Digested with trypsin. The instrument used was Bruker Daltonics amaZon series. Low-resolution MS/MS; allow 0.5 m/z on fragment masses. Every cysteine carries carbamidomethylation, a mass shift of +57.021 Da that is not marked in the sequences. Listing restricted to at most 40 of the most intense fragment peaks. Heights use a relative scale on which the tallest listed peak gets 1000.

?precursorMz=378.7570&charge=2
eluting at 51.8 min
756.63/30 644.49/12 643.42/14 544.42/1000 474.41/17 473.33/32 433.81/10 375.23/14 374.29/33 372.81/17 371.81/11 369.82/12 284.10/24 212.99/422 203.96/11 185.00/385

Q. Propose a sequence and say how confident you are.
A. IVAVGIGK (0.99)

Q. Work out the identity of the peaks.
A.
a2	185.00
b2	212.99
b3	284.10
y4	374.29
y5	473.33
y6	544.42

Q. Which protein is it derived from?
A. Co-chaperonin GroES (groS, A0A975BW24), residues 40 to 47.

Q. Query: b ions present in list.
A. b2 and b3.

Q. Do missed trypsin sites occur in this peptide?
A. Count: 0.

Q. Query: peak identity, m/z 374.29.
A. At m/z 374.29 the ion is y4, which denotes the last 4 residues (GIGK), charge 1+.